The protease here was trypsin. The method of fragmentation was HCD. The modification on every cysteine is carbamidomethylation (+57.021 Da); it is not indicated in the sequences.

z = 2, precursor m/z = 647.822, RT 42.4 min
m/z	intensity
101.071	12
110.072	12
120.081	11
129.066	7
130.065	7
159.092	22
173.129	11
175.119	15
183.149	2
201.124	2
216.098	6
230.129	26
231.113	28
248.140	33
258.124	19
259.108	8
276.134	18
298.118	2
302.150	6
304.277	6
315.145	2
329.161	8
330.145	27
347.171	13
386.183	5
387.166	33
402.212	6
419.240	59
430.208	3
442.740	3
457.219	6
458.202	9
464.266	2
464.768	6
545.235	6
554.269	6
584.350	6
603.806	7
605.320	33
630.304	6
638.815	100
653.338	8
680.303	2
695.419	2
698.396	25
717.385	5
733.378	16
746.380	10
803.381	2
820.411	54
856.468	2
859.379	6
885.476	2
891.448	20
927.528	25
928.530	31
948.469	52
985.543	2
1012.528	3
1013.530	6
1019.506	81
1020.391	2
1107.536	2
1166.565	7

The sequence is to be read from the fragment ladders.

Since the precursor at m/z 647.822 has charge 2+, its neutral mass is 1293.629 Da.

y series, C-terminal end first, starting from the mass of water plus a proton (19.018):
y1 175.119: +156.101 = R
y3 419.240: +244.121 = perhaps F + P, or L/I + M (order unknown)
y4 605.320: +186.080 = W
y5 733.378: +128.058 = Q
y6 820.411: +87.033 = S
y7 891.448: +71.037 = A
y8 948.469: +57.021 = G
y9 1019.506: +71.037 = A
y10 1166.565: +147.059 = F
Last y ion to whole peptide (MH+): 128.07 = Q

b ladder from the N-terminus, baseline proton = 1.007:
b2 276.134: +275.127 = perhaps F + Q, or K + M(+15.99) (order unknown)
b3 347.171: +71.037 = A

From these steps alone: QFAGASQW[244.121]R.

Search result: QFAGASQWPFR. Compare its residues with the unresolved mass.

244.121: PF, 244.121 by calculation
The whole peptide comes to 1293.625 Da, against 1293.629 measured.

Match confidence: secure
Assignments: y1 = 175.119, y3 = 419.240, y4 = 605.320, y5 = 733.378, y6 = 820.411, y7 = 891.448, y8 = 948.469, y9 = 1019.506, y10 = 1166.565, b2 = 276.134, b3 = 347.171, y3-NH3 = 402.212, y6-NH3 = 803.381, b2-H2O = 258.124, b2-NH3 = 259.108, b3-H2O = 329.161, b3-NH3 = 330.145, b4-H2O = 386.183, b4-NH3 = 387.166, b5-H2O = 457.219, b5-NH3 = 458.202, b6-NH3 = 545.235, b8-NH3 = 859.379, a1 = 101.071, a2 = 248.140, precursor-H2O++ = 638.815, int(AG) = 129.066, int(SQ) = 216.098, int(QW) = 315.145, Imm-F = 120.081, Imm-W = 159.092
Probably mixed in: RQVSLNWQPLTLQEAR (3+), giving b5 = 584.350, b6 = 698.396, y6 = 717.385, y8 = 927.528, b8 = 1012.528